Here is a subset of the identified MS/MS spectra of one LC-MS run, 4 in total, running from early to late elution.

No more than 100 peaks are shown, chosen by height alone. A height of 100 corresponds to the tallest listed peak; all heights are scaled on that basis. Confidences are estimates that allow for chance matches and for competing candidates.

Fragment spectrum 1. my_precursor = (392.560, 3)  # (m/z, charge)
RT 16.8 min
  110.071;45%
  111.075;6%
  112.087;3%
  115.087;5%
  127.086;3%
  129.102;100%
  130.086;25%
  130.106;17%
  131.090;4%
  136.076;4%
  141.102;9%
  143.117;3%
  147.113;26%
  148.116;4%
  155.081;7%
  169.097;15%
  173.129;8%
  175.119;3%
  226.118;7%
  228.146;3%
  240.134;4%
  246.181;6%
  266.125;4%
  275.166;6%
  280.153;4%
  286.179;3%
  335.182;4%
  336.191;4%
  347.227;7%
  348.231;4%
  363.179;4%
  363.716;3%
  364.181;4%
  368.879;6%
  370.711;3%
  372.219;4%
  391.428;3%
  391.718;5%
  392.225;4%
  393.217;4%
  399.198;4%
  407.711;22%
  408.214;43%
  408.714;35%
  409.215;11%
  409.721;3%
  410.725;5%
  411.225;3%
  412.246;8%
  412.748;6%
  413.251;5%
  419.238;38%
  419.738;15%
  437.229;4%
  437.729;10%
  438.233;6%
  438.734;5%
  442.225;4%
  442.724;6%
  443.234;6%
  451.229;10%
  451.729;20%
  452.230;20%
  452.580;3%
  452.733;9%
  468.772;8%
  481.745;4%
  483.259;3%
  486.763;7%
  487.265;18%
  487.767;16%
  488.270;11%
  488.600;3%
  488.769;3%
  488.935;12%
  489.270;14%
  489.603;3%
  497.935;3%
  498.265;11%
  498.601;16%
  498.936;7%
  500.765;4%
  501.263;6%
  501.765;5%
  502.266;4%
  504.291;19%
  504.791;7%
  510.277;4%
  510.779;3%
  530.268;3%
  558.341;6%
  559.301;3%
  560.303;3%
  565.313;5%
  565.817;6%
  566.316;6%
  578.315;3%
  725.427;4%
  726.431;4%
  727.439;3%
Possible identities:
#1 APAVPPARPGSR (0.99)
Modified residues: none
Matched intensity: 15%
Annotation:
112.087  immonium R-NH3
141.102  a2
169.097  b2
175.119  y1
240.134  b3
368.879  y11^3
370.711  y7^2
399.198  y4-NH3
410.725  y8-NH3^2
411.225  y8-NH3^2 isotope
419.238  y8^2
419.738  y8^2 isotope
468.772  y9^2
504.291  y10^2
504.791  y10^2 isotope

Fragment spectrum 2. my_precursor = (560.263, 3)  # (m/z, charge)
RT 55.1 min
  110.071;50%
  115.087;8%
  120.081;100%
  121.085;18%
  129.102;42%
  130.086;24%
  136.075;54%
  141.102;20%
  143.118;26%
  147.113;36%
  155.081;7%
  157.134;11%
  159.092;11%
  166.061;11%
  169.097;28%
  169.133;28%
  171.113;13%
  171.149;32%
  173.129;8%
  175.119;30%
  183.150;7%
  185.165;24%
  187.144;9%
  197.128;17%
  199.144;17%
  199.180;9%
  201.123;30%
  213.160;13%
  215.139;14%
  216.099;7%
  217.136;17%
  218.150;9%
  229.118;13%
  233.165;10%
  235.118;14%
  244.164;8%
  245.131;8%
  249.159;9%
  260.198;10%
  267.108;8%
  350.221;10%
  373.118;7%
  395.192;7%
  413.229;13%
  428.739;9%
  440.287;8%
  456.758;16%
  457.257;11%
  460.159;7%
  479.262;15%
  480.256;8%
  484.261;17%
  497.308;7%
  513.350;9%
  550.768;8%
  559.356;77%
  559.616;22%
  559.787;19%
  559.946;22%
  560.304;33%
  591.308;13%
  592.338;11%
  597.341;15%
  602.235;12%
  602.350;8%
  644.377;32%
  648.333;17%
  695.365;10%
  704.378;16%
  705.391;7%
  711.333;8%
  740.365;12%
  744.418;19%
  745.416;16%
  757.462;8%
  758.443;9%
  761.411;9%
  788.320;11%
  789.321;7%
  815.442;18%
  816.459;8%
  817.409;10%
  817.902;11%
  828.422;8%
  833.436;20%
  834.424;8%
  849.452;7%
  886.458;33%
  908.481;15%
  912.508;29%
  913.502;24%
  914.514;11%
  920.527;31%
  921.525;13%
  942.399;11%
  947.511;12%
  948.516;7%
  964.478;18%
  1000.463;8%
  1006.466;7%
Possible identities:
#1 C(cam)GNQAAIMELDDTLK (0.90)
Modified residues: carbamidomethylation on C1
Matched intensity: 12%
Annotation:
129.102  y1-H2O
130.086  y1-NH3
147.113  y1
260.198  y2
460.159  b4
591.308  y5
602.235  b6
704.378  y6
833.436  y7
964.478  y8

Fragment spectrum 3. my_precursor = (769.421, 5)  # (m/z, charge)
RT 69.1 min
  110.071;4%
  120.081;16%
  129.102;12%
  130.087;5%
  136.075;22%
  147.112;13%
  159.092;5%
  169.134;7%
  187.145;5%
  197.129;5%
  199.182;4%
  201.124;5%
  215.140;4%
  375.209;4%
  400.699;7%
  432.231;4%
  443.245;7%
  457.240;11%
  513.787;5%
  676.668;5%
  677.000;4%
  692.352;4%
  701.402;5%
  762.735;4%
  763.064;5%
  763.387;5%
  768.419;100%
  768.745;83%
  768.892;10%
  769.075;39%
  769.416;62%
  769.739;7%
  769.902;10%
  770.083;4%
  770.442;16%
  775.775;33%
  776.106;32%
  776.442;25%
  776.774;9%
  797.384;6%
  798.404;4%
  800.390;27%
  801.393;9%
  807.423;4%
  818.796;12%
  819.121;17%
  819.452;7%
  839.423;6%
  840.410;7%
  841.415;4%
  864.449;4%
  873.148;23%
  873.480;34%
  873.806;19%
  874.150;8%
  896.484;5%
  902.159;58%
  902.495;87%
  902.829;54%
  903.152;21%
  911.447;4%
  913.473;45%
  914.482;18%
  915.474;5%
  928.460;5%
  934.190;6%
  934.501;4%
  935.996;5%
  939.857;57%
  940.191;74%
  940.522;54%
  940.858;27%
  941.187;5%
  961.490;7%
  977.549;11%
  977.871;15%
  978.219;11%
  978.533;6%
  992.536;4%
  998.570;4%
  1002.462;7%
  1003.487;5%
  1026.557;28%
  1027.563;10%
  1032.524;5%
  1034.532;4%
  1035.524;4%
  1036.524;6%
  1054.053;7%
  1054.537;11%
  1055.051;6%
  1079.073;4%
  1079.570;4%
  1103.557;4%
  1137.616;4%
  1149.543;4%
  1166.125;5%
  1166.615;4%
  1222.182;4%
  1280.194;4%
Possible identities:
#1 TLRGQEDLILSYEPVTRQEINYTRPVIILGPMK (0.90)
Modified residues: none
Matched intensity: 56%
Annotation:
129.102  y1-H2O
130.087  y1-NH3
136.075  immonium Y
147.112  y1
187.145  a2
197.129  b2-H2O
201.124  internal LS
215.140  b2
375.209  y3
400.699  b7^2
432.231  y4
457.240  b8^2
513.787  b9^2
775.775  y20^3
776.106  y20^3 isotope
776.442  y20^3 2nd isotope
776.774  y20^3 3rd isotope
800.390  b7
801.393  b7 isotope
818.796  y21^3
873.148  y22^3
873.480  y22^3 isotope
873.806  y22^3 2nd isotope
902.159  y23^3
902.495  y23^3 isotope
902.829  y23^3 2nd isotope
913.473  b8
914.482  b8 isotope
939.857  y24^3
940.191  y24^3 isotope
940.522  y24^3 2nd isotope
940.858  y24^3 3rd isotope
977.549  y25^3
998.570  a9
1026.557  b9
1027.563  b9 isotope

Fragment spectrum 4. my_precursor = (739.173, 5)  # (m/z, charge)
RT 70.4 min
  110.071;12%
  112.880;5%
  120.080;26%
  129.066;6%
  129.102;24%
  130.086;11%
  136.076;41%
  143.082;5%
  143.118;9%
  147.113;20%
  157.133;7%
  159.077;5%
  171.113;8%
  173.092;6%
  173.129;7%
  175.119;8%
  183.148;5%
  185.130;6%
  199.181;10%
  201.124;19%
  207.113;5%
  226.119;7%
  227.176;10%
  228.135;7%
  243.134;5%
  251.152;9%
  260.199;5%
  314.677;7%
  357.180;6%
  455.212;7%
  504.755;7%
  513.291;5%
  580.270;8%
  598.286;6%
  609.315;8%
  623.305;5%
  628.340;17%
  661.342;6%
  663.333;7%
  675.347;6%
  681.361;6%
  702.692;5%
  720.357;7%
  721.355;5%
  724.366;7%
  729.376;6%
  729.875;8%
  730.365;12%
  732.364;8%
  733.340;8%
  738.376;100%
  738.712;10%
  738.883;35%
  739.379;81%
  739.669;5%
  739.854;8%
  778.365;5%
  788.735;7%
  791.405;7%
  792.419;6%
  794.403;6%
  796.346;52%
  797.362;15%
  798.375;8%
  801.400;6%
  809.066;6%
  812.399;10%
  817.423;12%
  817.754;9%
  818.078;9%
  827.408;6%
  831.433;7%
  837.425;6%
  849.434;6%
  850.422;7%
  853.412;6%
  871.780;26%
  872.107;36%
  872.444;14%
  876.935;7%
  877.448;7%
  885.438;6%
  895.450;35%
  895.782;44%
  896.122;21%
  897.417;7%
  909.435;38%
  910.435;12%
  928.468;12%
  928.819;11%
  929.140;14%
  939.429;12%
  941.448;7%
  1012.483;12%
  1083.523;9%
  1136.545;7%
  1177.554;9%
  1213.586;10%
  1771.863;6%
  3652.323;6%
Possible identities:
#1 HEAIETDIVAYSGRVQAVDAVAAELAAEHYHDIK (0.99)
Modified residues: none
Matched intensity: 46%
Source protein: Spectrin beta chain (Sptbn2, Q68FG2)
Annotation:
110.071  immonium H
129.102  y1-H2O
130.086  y1-NH3
136.076  immonium Y
143.082  internal AA
143.118  internal VA-CO
147.113  y1
157.133  internal AI-CO
171.113  internal VA
185.130  internal AI
226.119  b4^2
228.135  internal VQ
243.134  internal IE
260.199  y2
357.180  internal AVDA
455.212  b8^2
504.755  b9^2
580.270  b5
663.333  y11^2
675.347  y5
794.403  y6-H2O
796.346  b7
812.399  y6
817.423  y23^3
817.754  y23^3 isotope
871.780  y24^3
872.107  y24^3 isotope
872.444  y24^3 2nd isotope
876.935  y16^2
885.438  b16^2
895.450  y25^3
895.782  y25^3 isotope
896.122  y25^3 2nd isotope
909.435  b8
910.435  b8 isotope
928.468  y26^3
941.448  y7
1012.483  y8
1083.523  y9

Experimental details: Organisms in this study: Homo sapiens and Mus musculus. Conditions of this sample: strain: C57BL/6; material: cerebellum; genotype: wild type; extract: whole tissue lysate (8 M urea); method: Orbitrap Exploris 480. The protein sample was treated with trypsin for digestion. Fragmentation was carried out by HCD.